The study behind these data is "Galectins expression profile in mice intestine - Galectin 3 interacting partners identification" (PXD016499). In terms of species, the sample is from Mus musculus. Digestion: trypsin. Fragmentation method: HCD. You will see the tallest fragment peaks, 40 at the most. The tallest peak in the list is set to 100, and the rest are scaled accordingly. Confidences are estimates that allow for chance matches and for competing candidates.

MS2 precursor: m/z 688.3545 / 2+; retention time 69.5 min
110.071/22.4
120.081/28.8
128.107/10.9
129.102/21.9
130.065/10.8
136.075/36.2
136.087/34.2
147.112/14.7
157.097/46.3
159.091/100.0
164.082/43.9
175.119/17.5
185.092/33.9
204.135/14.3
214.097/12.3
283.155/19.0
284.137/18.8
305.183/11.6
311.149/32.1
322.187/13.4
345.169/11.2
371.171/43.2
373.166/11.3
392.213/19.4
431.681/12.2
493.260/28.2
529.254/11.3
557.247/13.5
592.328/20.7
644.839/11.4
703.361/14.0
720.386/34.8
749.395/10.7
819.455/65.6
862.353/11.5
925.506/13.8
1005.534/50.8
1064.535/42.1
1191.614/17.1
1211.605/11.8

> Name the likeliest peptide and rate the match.
SPWWVQVTSTGK
Posterior probability: 99%

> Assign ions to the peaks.
y1-18 = 129.102, y1 = 147.112, a2 = 157.097, W immonium = 159.091, b2 = 185.092, y2 = 204.135, internal-PW = 284.137, y3 = 305.183, internal-WW-28 = 345.169, b3 = 371.171, internal-WW = 373.166, y4 = 392.213, y5 = 493.260, a4 = 529.254, b4 = 557.247, y6 = 592.328, y11^2 = 644.839, y7-17 = 703.361, y7 = 720.386, y8 = 819.455, y9 = 1005.534, y10 = 1191.614

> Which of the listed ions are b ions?
b2, b3 and b4.